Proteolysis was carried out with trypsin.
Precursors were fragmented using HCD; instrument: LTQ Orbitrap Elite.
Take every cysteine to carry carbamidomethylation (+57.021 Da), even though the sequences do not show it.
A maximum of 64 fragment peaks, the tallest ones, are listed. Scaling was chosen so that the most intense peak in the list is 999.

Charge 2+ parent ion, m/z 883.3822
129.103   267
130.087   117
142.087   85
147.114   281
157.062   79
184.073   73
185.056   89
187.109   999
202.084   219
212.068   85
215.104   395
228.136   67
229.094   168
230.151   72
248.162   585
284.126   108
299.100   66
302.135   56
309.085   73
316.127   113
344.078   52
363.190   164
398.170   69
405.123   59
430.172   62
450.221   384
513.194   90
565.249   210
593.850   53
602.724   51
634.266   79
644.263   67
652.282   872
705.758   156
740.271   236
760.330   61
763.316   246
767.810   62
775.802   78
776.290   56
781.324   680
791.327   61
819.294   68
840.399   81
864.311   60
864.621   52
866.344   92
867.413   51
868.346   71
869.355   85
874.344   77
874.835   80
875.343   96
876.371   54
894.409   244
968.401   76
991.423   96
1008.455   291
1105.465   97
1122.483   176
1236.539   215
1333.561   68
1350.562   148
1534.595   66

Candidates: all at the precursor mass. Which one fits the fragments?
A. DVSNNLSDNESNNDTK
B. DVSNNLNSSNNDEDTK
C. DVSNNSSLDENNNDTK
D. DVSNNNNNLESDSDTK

Option D: DVSNNNNNLESDSDTK. Compare the matched b and y ions: 7 for A, 7 for B, 7 for C and 13 for D.

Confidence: 99%
Fragment ions: 129.103 (y1-H2O) | 130.087 (y1-NH3) | 147.114 (y1) | 184.073 (internal-SN-H2O) | 187.109 (a2) | 202.084 (internal-SN) | 215.104 (b2) | 228.136 (internal-NL) | 229.094 (internal-NN) | 230.151 (y2-H2O) | 248.162 (y2) | 284.126 (b3-H2O) | 302.135 (b3) | 316.127 (internal-SNN) | 363.190 (y3) | 398.170 (b4-H2O) | 430.172 (internal-SNNN) | 450.221 (y4) | 513.194 (b5-NH3) | 565.249 (y5) | 634.266 (y6-H2O) | 644.263 (b6) | 652.282 (y6) | 763.316 (y7-H2O) | 781.324 (y7) | 894.409 (y8) | 991.423 (y9-NH3) | 1008.455 (y9) | 1105.465 (y10-NH3) | 1236.539 (y11) | 1333.561 (y12-NH3)